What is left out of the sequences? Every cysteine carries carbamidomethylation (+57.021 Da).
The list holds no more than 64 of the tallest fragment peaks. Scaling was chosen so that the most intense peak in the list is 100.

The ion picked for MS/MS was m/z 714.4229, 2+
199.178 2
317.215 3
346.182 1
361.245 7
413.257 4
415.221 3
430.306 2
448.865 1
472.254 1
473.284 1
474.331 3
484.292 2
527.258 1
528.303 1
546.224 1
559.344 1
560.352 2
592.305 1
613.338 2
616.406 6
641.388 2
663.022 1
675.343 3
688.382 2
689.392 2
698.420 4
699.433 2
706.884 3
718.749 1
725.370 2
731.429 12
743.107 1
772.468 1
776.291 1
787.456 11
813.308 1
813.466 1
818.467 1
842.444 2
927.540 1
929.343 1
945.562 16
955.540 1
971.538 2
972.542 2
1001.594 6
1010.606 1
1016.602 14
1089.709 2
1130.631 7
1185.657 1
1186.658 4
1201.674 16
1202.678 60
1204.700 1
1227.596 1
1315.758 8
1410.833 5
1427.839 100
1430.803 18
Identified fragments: 317.215 y3 | 430.306 y4 | 559.344 y5 | 688.382 y6 | 787.456 y7 | 1001.594 y8 | 1130.631 y9 | 1201.674 y10 | 641.388 b5 | 199.178 a2 | 1427.839 precursor
Candidate: LLAEK[+86.0368]VEEIVAK
Probability: 40%
Observed mass: 1426.831 Da

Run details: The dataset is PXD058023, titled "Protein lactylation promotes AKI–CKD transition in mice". Taxon: Mus musculus. Experimental condition: material: kidney. The digestion used trypsin. Acquisition was done on timsTOF Pro. Peaks come from MaxQuant's processed lists, in which most multiply charged fragments are given as 1+.